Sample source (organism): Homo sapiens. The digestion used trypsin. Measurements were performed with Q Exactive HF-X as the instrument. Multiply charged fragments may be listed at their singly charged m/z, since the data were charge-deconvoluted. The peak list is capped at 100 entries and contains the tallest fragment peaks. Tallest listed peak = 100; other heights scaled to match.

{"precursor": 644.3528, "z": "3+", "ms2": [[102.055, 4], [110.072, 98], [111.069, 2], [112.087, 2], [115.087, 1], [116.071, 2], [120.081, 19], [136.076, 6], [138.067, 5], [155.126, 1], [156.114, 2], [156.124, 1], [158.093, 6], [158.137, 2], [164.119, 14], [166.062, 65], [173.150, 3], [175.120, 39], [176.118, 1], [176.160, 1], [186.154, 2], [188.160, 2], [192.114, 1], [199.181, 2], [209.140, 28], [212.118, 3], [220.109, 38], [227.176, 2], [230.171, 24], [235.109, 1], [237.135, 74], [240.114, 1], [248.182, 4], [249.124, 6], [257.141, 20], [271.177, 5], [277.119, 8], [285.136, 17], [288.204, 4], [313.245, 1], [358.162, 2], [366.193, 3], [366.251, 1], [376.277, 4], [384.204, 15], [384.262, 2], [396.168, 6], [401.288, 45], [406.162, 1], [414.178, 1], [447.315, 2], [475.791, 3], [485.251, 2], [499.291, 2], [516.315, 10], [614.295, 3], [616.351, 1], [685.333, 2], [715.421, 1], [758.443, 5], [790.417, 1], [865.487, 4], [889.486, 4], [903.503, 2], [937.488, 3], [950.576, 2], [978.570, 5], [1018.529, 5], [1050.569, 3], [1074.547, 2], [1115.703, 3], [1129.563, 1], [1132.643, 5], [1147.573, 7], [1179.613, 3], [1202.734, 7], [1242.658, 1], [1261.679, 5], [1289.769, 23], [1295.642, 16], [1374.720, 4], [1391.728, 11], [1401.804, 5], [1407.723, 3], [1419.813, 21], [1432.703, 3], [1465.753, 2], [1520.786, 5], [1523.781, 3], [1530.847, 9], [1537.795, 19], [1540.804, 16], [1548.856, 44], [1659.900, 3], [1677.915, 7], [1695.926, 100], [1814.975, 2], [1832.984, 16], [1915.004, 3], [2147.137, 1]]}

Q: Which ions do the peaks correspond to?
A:
175.12 → y1 +R
288.20 → y2 +L
401.29 → y3 +L
516.32 → y4 +D
758.44 → y6 +LE
1115.70 → y7 +K(tmt)
1202.73 → y8 +S
1289.77 → y9 +S
237.14 → b2 +VH
384.20 → b3 +F
158.09 → y1-NH3
271.18 → y2-NH3
384.26 → y3-NH3
499.29 → y4-NH3
366.19 → b3-H2O
209.14 → a2
199.18 → int LL-CO
227.18 → int LL
249.12 → int FE-CO
257.14 → int HF-CO
277.12 → int FE
285.14 → int HF
358.16 → int LED
396.17 → int HFE-H2O
406.16 → int FEE
414.18 → int HFE
715.42 → int K(tmt)LED
102.06 → imm E
110.07 → imm H
112.09 → imm R-NH3
120.08 → imm F
230.17 → whole tag

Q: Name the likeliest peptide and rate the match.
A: VHFEESSK(tmt)LEDLLR (confidence 0.99)

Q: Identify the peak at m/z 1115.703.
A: The peak at m/z 1115.703 belongs to y7, i.e. the last 7 residues (KLEDLLR), charge 1+.

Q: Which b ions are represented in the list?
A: b2 and b3.

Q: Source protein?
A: X-ray repair cross-complementing protein 6 (XRCC6, P12956), residues 231 to 244.

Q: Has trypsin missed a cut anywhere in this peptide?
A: After K8; 1 in total.